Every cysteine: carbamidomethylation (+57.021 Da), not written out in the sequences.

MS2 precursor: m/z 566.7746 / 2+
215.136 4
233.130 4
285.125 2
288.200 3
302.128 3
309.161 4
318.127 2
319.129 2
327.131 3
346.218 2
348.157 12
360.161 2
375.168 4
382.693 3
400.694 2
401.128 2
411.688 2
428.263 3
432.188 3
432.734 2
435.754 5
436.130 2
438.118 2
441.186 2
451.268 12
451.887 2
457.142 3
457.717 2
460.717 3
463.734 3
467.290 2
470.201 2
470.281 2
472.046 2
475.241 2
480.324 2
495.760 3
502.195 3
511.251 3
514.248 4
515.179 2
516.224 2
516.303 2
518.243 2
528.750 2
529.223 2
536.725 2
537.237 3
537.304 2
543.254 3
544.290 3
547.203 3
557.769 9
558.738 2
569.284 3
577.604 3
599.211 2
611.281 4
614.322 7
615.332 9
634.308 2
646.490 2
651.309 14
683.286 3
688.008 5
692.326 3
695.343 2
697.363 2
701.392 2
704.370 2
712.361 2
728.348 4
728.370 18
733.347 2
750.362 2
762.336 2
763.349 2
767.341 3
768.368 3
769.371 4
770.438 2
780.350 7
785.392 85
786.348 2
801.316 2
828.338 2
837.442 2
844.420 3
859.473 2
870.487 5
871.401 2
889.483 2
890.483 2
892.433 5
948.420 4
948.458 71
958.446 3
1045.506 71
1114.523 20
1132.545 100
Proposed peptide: SPYGNYYLR
ID confidence: 0.99
Elemental formula: C53H73N13O15 | Explained intensity: 61% | Bond coverage: 8 of 8 | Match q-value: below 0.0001 | Neutral mass: 1131.535 Da | Residues the ladder does not order: none
Labelled peaks: 288.200 y2; 327.131 YY internal; 348.157 b3; 432.188 PYGN internal; 451.268 y3; 502.195 b5-NH3; 557.769 precursor-H2O++; 614.322 y4; 728.370 y5; 768.368 y6-NH3; 785.392 y6; 948.458 y7; 958.446 b8; 1045.506 y8; 1132.545 precursor

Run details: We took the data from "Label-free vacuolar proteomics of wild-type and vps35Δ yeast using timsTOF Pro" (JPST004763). Biological source: Saccharomyces cerevisiae. Sample conditions: strain: BY4741; material: isolated vacuoles; genotype: wild type; time: stationary phase. Digestion was done with trypsin. Instrument used: timsTOF Pro.